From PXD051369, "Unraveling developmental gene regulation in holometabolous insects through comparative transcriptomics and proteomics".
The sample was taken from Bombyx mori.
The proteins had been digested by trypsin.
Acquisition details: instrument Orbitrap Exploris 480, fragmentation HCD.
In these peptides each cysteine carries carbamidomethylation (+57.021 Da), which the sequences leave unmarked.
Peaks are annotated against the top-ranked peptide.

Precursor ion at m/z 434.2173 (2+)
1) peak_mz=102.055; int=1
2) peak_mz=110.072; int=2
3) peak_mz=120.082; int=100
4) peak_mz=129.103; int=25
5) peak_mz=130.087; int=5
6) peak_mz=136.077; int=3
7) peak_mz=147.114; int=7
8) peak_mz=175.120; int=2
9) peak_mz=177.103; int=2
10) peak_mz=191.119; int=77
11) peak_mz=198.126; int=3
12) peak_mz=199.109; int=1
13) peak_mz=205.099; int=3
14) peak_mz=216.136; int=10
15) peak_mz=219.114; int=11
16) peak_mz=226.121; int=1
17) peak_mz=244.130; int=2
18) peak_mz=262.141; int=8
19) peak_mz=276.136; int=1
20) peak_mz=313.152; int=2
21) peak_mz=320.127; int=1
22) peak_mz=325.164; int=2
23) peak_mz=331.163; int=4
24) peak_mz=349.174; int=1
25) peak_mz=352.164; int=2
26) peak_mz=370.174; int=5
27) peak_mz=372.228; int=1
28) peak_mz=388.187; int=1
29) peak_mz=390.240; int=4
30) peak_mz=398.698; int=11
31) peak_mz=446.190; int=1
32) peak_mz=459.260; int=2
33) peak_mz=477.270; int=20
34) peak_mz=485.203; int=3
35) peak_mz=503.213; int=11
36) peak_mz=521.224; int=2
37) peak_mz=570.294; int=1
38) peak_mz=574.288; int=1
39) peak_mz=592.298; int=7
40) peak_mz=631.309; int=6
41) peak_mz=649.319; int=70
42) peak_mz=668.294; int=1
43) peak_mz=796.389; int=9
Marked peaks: imm F = 120.082; y1-H2O = 129.103; y1-NH3 = 130.087; y1 = 147.114; int. FG-CO = 177.103; a2 = 191.119; int. SK-H2O = 198.126; int. FG = 205.099; int. SK = 216.136; b2 = 219.114; y2-H2O = 244.130; y2 = 262.141; b3 = 276.136; int. DSK-H2O = 313.152; int. FGD = 320.127; y6++ = 325.164; int. DSK = 331.163; y3-H2O = 372.228; int. GDSK = 388.187; y3 = 390.240; y7++ = 398.698; int. DSKD = 446.190; y4-H2O = 459.260; y4 = 477.270; y5-H2O = 574.288; y5 = 592.298; y6-H2O = 631.309; y6 = 649.319; y7 = 796.389
Putative peptide: AFGDSKDK (prob. 0.99)
PTMs: none
Monoisotopic mass: 866.4134 Da
Cleavages seen: 7 of 7
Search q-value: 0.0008
Observed mass: 866.420 Da
Termini: one end was not made by the enzyme